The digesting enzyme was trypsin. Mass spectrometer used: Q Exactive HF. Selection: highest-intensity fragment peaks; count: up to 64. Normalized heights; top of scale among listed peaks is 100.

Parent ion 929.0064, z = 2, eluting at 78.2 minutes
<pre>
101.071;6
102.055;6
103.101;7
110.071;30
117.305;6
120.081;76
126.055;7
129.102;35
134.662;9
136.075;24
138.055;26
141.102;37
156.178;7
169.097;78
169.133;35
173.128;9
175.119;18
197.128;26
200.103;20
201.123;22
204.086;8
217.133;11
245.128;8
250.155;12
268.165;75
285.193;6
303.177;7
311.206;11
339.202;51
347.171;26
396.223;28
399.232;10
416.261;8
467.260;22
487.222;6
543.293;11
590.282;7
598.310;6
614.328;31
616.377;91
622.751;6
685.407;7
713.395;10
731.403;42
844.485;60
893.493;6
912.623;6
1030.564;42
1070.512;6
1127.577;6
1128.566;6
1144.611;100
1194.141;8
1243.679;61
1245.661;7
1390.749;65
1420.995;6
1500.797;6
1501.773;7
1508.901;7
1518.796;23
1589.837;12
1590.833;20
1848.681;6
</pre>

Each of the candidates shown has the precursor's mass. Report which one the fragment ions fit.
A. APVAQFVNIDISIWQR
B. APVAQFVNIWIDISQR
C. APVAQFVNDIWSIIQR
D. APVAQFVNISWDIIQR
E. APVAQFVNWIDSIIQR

Candidate E: APVAQFVNWIDSIIQR. b and y ion matches: 15 for A, 16 for B, 17 for C, 16 for D and 19 for E.

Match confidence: 0.99
Peaks accounted for: y9 = 1144.611 | y5 = 616.377 | b2 = 169.097 | immonium F = 120.081 | b3 = 268.165 | y11 = 1390.749 | y10 = 1243.679 | y7 = 844.485 | b4 = 339.202 | y6 = 731.403 | y8 = 1030.564 | a2 = 141.102 | int PV-CO = 169.133 | b6 = 614.328 | int PVAQ = 396.223 | int PV = 197.128 | int AQF = 347.171 | y12 = 1518.796 | b5 = 467.260 | int SI = 201.123 | y13 isotope = 1590.833 | int AQ = 200.103 | y1 = 175.119 | b3-H2O = 250.155 | y13 = 1589.837 | int PVAQF = 543.293 | a4 = 311.206 | y3-NH3 = 399.232 | b7 = 713.395 | int SI-CO = 173.128 | y3 = 416.261 | y12-NH3 = 1501.773 | y2 = 303.177 | y9-NH3 = 1127.577 | y12-H2O = 1500.797 | immonium Q = 101.071 | y15^2+ = 893.493